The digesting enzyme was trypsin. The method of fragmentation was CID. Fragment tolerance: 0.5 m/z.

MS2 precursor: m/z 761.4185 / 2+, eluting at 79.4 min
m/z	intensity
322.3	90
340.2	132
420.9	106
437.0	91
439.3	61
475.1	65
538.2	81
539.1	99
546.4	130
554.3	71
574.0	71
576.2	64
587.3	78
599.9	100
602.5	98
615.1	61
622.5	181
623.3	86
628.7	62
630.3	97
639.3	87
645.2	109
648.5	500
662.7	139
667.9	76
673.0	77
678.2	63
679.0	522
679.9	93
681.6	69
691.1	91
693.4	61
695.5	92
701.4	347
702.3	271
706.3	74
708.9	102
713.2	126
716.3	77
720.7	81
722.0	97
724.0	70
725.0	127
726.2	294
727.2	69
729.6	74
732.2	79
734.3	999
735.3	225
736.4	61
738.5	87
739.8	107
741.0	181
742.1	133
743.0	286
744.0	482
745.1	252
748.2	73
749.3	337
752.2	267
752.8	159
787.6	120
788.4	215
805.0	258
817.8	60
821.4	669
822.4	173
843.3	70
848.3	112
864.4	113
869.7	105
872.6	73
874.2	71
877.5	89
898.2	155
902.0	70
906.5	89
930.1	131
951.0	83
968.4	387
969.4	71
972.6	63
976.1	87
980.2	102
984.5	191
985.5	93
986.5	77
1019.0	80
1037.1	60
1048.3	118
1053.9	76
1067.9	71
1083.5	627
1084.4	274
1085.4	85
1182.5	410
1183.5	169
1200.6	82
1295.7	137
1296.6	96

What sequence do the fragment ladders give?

Precursor m/z = 761.4185, charge = 2+, neutral mass = 1520.822 Da.

y series, C-terminal end first, starting from the mass of water plus a proton (19.018):
y? 437.0: +418.0 = a stretch that the mass alone does not identify
y? 538.2: +101.2 = T
y? 734.3: +196.1 = tentatively P + V, order unknown
y? 821.4: +87.1 = S
y? 968.4: +147.0 = F
y? 1083.5: +115.1 = D
y? 1182.5: +99.0 = V
y? 1295.7: +113.2 = L/I
Subtracting the last y ion from MH+: 226.1 = tentatively E + P, or L/I + L/I, order unknown

b ladder as read from the N-terminus, with a proton (1.007) as the base:
b? 340.2: +339.2 = a stretch that the mass alone does not identify
b? 439.3: +99.1 = V
b? 554.3: +115.0 = D
b? 701.4: +147.1 = F
b? 788.4: +87.0 = S
b? 984.5: +196.1 = tentatively P + V, order unknown
b? 1200.6: +216.1 = tentatively D + T, or E + S, order unknown
Difference between MH+ less water and the last b ion: 303.2 = tentatively F + R, or M(+15.99) + R, order unknown

Between the cleavages of b 1200.6 and y 437.0, by the precursor mass: 114.8 = D

These steps get as far as <226.1>LVDFS<196.1>TD<303.2>, leaving the gaps open. Leu and Ile weigh the same, so both are written L.

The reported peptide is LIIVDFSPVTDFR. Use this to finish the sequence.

226.1 Da is LI, whose residues add up to 226.168.
196.1 Da is PV, whose residues add up to 196.121.
303.2 Da is FR, whose residues add up to 303.170.
Whole peptide: calculated 1520.824 Da, measured 1520.822.

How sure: 0.99
Annotation:
734.3 → y6
821.4 → y7
1083.5 → y9
648.5 → y11(2+)
1182.5 → y10
968.4 → y8
701.4 → b6
1084.4 → y9 iso1
735.3 → y6 iso1
788.4 → b7
984.5 → b9
822.4 → y7 iso1
1183.5 → y10 iso1
1295.7 → y11
340.2 → b3
1296.6 → y11 iso1
985.5 → b9 iso1
437.0 → y3
322.3 → b3-H2O or y2
1200.6 → b11
538.2 → y4
716.3 → y6-H2O
969.4 → y8 iso1
554.3 → b5
439.3 → b4